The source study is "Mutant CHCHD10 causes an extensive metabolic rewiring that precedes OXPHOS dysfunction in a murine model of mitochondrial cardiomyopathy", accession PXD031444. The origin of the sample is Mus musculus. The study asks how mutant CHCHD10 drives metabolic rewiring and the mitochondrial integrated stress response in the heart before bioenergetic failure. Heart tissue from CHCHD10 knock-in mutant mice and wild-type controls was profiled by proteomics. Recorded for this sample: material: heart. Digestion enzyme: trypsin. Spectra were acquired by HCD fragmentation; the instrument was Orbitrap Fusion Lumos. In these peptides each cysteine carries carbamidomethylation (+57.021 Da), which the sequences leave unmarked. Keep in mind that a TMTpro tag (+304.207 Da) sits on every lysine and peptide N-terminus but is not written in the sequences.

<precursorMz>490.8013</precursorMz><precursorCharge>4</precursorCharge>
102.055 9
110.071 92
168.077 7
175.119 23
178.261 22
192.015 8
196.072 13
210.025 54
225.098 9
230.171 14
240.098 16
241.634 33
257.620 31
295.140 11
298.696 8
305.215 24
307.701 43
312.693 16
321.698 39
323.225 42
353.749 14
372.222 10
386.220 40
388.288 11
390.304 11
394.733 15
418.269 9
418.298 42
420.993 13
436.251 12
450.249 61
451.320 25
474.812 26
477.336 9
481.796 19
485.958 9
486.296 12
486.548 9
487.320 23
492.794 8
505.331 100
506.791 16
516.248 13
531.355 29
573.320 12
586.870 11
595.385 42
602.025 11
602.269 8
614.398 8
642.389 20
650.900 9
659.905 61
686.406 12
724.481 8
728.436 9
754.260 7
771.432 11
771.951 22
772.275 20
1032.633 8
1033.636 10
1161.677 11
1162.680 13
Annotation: y1 (175.119) | y3++ (353.749) | y4++ (418.269) | y5++ (474.812) | y6++ (531.355) | y7++ (595.385) | y8++ (659.905) | y9++ (728.436) | y9+++ (485.958) | y10++ (771.951) | b1 (418.298) | b2 (505.331) | b3 (642.389) | b3++ (321.698) | b4 (771.432) | b4++ (386.220) | b5++ (450.249) | b6++ (506.791) | y7-NH3++ (586.870) | y8-H2O++ (650.900) | b2-H2O (487.320) | b3-H2O++ (312.693) | a1 (390.304) | a2 (477.336) | a3 (614.398) | p-H2O++++ (486.296) | p-NH3++++ (486.548) | SH internal (225.098) | imm(E) (102.055) | imm(H) (110.071) | intact tag (305.215)
Leading candidate: LSHEQLLEVKR
Confidence in the match: high
Mods: only the fixed ones | Calculated monoisotopic mass: 1959.1762 Da | Precursor error: -0.1 ppm | Share of listed intensity explained: 60% | Neutral mass: 1959.176 Da